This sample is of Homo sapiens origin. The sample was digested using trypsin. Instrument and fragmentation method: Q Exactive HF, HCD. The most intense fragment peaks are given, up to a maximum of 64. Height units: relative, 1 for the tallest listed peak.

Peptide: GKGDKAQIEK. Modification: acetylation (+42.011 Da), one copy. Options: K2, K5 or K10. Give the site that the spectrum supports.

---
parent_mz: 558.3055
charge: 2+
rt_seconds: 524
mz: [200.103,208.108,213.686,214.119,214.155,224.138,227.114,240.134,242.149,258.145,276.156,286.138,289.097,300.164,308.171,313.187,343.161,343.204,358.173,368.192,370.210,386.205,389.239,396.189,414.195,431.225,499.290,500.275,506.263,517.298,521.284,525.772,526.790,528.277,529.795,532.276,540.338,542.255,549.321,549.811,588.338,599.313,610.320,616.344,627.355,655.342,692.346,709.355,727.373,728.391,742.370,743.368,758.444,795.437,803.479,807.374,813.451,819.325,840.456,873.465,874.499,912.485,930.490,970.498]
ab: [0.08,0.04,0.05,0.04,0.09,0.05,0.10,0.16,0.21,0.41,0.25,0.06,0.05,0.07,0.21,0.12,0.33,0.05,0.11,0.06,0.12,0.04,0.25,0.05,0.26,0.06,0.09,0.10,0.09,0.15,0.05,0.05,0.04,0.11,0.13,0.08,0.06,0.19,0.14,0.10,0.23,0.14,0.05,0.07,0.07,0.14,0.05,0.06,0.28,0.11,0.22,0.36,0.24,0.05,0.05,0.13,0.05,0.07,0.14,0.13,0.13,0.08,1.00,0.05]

The evidence from y(6) at 758.444, y(7) at 873.465 and y(8) at 930.490 fits K5 and not K2. When tested against y(2) at 276.156, y(3) at 389.239 and b(7) at 727.373, the placement at K5 holds and the placement at K10 does not. Position of the modification: K5. Written out: GKGDK(+42.01)AQIEK.

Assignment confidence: 99%
Interpreted peaks: 200.103 = internal AQ | 214.155 = internal K(+42.01)A-CO | 242.149 = internal K(+42.01)A | 258.145 = y(2)-H2O | 276.156 = y(2) | 286.138 = internal DK(+42.01) | 300.164 = b(6)++ | 313.187 = internal AQI | 343.161 = internal GDK(+42.01) | 358.173 = b(4) | 370.210 = internal K(+42.01)AQ | 389.239 = y(3) | 414.195 = internal GDK(+42.01)A | 499.290 = y(4)-H2O | 500.275 = y(4)-NH3 | 517.298 = y(4) | 521.284 = y(9)-NH3++ | 528.277 = b(5) | 529.795 = y(9)++ | 588.338 = y(5) | 599.313 = b(6) | 709.355 = b(7)-H2O | 727.373 = b(7) | 758.444 = y(6) | 840.456 = b(8) | 873.465 = y(7) | 912.485 = y(8)-H2O | 930.490 = y(8)